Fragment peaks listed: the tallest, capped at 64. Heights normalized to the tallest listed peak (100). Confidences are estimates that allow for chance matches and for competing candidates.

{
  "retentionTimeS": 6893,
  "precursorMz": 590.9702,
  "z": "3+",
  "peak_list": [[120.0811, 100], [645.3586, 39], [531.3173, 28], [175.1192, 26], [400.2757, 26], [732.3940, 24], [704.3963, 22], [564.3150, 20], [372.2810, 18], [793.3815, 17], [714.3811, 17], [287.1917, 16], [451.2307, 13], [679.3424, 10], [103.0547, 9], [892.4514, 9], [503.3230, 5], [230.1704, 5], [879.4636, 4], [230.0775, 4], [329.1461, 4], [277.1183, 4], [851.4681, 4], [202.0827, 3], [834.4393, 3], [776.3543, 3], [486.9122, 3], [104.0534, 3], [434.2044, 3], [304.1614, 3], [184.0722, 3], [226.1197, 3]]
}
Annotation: 120.08 [immonium F]; 645.36 [b4]; 531.32 [b3]; 175.12 [y1]; 400.28 [b2]; 732.39 [b5]; 704.40 [a5]; 564.32 [y4]; 372.28 [a2]; 793.38 [y6]; 714.38 [b5-H2O]; 287.19 [b1]; 451.23 [y3]; 679.34 [y5]; 892.45 [y7]; 503.32 [a3]; 230.17 [whole tag]; 879.46 [b6]; 230.08 [int. ND]; 329.15 [int. VND]; 277.12 [int. FE]; 851.47 [a6]; 202.08 [int. NS]; 776.35 [y6-NH3]; 104.05 [immonium M]; 434.20 [y3-NH3]; 304.16 [y2]; 184.07 [int. NS-H2O]; 226.12 [y3++]
Suggested sequence: [TMT6plex]-GIMNSFVNDIFER
Estimated confidence: 99%
Also possible: none
Modified residues: a TMT 6/10/11-plex tag on the N-terminus
Chemical formula: C76[13C]4H124N19[15N]O23S
Backbone bonds with an ion: 12 of 12
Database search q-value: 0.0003
Observed mass: 1769.889 Da
Termini: one end was not made by the enzyme
Residues whose order the peaks leave open: none

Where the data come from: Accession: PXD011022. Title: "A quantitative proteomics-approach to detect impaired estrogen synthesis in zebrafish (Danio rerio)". In terms of species, the sample is from Danio rerio. Sample conditions: material: testis; time: 21 days exposure. Digestion enzyme: trypsin. Data were collected on Q Exactive.